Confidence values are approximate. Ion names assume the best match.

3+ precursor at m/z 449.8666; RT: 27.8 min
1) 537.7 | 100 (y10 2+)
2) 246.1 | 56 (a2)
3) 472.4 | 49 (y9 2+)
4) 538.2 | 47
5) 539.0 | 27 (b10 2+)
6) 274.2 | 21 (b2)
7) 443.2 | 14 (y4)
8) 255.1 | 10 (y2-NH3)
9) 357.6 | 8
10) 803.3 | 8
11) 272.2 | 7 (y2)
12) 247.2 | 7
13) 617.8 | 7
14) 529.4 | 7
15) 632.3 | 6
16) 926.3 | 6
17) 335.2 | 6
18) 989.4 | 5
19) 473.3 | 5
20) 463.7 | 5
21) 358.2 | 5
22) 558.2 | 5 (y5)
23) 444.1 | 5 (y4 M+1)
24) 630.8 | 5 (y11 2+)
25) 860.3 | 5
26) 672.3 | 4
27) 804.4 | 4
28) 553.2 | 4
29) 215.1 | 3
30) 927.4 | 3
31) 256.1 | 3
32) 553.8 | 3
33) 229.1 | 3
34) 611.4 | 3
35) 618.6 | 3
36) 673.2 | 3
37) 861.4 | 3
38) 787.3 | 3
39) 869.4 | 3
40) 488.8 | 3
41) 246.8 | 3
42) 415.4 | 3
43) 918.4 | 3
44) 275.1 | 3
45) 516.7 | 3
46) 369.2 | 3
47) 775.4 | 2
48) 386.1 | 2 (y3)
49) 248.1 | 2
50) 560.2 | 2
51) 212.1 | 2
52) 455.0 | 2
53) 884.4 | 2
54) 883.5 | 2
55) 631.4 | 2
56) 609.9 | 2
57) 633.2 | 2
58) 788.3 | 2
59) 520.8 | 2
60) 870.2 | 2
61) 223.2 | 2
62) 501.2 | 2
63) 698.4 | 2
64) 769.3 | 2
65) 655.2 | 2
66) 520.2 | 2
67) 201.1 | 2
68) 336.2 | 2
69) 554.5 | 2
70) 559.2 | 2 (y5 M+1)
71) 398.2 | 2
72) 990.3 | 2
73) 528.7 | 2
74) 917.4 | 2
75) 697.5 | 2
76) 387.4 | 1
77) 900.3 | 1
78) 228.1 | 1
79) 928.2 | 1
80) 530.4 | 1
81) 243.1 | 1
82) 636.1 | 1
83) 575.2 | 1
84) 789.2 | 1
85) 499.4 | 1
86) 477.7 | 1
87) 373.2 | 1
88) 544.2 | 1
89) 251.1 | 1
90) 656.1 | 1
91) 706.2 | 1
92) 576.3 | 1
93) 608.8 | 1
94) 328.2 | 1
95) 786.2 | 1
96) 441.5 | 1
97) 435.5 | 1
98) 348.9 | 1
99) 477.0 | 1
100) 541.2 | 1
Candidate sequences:
1. SWMGGDRDGNPR - confident
Molecular formula: C54H82N20O19S
Monoisotopic mass: 1346.5786 Da
Error: -0.5 ppm
Cleavages seen: 7 of 11
Cleavage: one end was not made by the enzyme
Order not shown by the fragments: G4-R7, P11-R12

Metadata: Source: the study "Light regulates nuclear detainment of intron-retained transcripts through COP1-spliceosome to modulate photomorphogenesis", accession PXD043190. The sample was sourced from Arabidopsis thaliana. Conditions of this sample: genotype: DCS5 overexpression (YFP tag); treatment: immunoprecipitation bait DCS5 (YFP tag). Proteolysis: trypsin. Recorded with HCD fragmentation (instrument: Orbitrap Fusion). Expect fragment mass errors of up to 0.5 m/z.